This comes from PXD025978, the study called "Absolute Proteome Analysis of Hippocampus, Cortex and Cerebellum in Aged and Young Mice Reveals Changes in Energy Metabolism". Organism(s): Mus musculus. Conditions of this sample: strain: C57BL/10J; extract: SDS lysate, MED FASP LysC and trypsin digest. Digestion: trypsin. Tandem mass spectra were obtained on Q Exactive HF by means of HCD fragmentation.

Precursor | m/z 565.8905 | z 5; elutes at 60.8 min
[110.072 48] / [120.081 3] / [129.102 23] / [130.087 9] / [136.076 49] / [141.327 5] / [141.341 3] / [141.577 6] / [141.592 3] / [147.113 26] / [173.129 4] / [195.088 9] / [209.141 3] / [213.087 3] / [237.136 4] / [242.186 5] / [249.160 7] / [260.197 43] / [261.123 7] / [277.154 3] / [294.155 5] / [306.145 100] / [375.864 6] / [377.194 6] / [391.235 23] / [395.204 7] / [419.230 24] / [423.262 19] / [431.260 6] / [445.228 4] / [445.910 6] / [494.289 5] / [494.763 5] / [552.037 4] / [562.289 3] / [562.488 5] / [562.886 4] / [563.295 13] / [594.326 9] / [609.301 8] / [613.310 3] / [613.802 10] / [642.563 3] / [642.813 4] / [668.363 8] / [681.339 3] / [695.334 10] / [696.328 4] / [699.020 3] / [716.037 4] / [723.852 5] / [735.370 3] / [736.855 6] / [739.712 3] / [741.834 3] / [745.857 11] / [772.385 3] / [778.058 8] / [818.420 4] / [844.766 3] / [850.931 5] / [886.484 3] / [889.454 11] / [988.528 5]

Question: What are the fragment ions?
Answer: y1 +K 147.113 | y2 +I 260.197 | y4 +GN 431.260 | y5 +Y 594.326 | y7 +SH 818.420 | y8 +A 889.454 | y8(2+) 445.228 | y9 +V 988.528 | y9(2+) 494.763 | y10(2+) +H 563.295 | y10(3+) 375.864 | y12(2+) +PL 668.363 | y12(3+) 445.910 | y19(3+) 716.037 | y20(3+) +A 739.712 | y21(3+) +D 778.058 | y23(3+) +TV 844.766 | b2 +HG 195.088 | b3 +V 294.155 | b4 +T 395.204 | b6 +VD 609.301 | b12(2+) 613.802 | b13(2+) +Y 695.334 | b14(2+) +T 745.857 | b16(2+) +PL 850.931 | b17(3+) +H 613.310 | b20(3+) +VAS 699.020 | y1-H2O 129.102 | y1-NH3 130.087 | y2-H2O 242.186 | b4-H2O 377.194 | b14-H2O(2+) 736.855 | prec-H2O(5+) 562.289 | prec-NH3(5+) 562.488 | internal HV-CO 209.141 | internal HV 237.136 | imm(H) 110.072 | imm(Y) 136.076

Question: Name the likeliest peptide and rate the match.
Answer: HGVTVDATTRMGYTPLHVASHYGNIK
Confidence in the match: 99%

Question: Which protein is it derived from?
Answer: Ankyrin-1 (Ank1, Q02357), residues 686 to 711.

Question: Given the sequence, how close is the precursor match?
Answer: Using the theoretical m/z of 565.8889, one obtains an error of +2.9 ppm.